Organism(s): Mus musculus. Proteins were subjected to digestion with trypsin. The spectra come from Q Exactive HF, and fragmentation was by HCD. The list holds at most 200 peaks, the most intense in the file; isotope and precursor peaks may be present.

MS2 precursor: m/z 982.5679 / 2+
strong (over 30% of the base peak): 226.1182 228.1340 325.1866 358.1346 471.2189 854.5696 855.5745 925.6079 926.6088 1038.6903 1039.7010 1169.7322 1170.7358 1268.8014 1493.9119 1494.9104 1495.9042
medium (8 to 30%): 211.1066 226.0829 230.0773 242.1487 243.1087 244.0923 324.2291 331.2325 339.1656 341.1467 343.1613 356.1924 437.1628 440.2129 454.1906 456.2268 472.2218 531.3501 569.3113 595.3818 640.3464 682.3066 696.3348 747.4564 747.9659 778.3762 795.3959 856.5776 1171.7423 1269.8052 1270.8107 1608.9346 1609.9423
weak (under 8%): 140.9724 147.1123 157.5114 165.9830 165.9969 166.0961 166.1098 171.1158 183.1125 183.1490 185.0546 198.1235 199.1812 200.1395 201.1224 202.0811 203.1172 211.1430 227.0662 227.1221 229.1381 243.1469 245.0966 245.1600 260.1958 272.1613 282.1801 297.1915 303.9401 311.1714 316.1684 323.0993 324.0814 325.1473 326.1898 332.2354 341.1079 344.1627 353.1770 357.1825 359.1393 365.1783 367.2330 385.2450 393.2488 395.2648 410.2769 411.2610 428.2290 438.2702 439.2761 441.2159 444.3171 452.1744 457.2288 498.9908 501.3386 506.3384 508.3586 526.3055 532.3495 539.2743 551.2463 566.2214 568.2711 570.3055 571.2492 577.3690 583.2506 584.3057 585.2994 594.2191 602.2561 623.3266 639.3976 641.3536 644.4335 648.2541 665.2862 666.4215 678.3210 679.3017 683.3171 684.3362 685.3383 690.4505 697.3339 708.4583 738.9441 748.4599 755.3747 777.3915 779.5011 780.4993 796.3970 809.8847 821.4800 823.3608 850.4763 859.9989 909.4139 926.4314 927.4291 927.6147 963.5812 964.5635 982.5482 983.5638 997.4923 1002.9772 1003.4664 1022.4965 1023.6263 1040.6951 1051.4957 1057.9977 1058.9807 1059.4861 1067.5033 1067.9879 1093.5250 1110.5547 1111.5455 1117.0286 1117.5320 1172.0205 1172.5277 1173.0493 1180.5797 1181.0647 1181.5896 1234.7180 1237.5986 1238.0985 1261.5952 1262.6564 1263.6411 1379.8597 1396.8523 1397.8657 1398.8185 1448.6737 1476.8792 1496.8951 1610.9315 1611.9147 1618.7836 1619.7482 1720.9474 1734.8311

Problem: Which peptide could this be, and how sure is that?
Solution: INQDPQVMLAPLISIALK (high, 99%)

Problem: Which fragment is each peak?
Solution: 147.1123 is y(1); 260.1958 is y(2); 331.2325 is y(3); 444.3171 is y(4); 531.3501 is y(5); 644.4335 is y(6); 854.5696 is y(8); 925.6079 is y(9); 1038.6903 is y(10); 1169.7322 is y(11); 1268.8014 is y(12); 1396.8523 is y(13); 1493.9119 is y(14); 747.4564 is y(14)++; 1608.9346 is y(15); 228.1340 is b(2); 356.1924 is b(3); 471.2189 is b(4); 568.2711 is b(5); 696.3348 is b(6); 795.3959 is b(7); 926.4314 is b(8); 1110.5547 is b(10); 1476.8792 is y(14)-NH3; 738.9441 is y(14)-NH3++; 859.9989 is y(16)-H2O++; 211.1066 is b(2)-NH3; 339.1656 is b(3)-NH3; 454.1906 is b(4)-NH3; 551.2463 is b(5)-NH3; 678.3210 is b(6)-H2O; 679.3017 is b(6)-NH3; 777.3915 is b(7)-H2O; 778.3762 is b(7)-NH3; 909.4139 is b(8)-NH3; 1022.4965 is b(9)-NH3; 1093.5250 is b(10)-NH3; 200.1395 is a(2); 183.1125 is int IS-H2O; 183.1490 is int PL-CO; 198.1235 is int PQ-CO; 201.1224 is int IS; 211.1430 is int PL; 226.1182 is int PQ; 243.1087 is int NQ; 244.0923 is int QD; 272.1613 is int SIA; 282.1801 is int LAP; 316.1684 is int MLA; 324.2291 is int PLI; 325.1866 is int PQV; 341.1467 is int QDP; 358.1346 is int NQD; 385.2450 is int ISIA; 395.2648 is int LAPL; 411.2610 is int PLIS; 440.2129 is int DPQV; 456.2268 is int PQVM; 569.3113 is int PQVML; 595.3818 is int PLISIA; 640.3464 is int PQVMLA; 227.1221 is int PQ iso1; 229.1381 is b(2) iso1; 245.0966 is int QD iso1; 326.1898 is int PQV iso1; 332.2354 is y(3) iso1; 359.1393 is int NQD iso1; 441.2159 is int DPQV iso1; 457.2288 is int PQVM iso1; 472.2218 is b(4) iso1; 532.3495 is y(5) iso1; 641.3536 is int PQVMLA iso1; 697.3339 is b(6) iso1; 796.3970 is b(7) iso1; 855.5745 is y(8) iso1; 856.5776 is y(8) iso2; 926.6088 is y(9) iso1; 927.4291 is b(8) iso1; 927.6147 is y(9) iso2; 1039.7010 is y(10) iso1; 1170.7358 is y(11) iso1; 1171.7423 is y(11) iso2; 1269.8052 is y(12) iso1; 1270.8107 is y(12) iso2; 1397.8657 is y(13) iso1; 1494.9104 is y(14) iso1; 1495.9042 is y(14) iso2; 1496.8951 is y(14) iso3; 1609.9423 is y(15) iso1

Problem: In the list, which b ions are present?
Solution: b2, b3, b4, b5, b6, b7, b8 and b10.

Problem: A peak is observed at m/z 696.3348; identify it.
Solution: The signal at m/z 696.3348 is annotated b(6): the first 6 residues (INQDPQ), charge 1+.

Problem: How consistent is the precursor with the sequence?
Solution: Compared with the calculated m/z (982.5661), the error amounts to +1.8 ppm.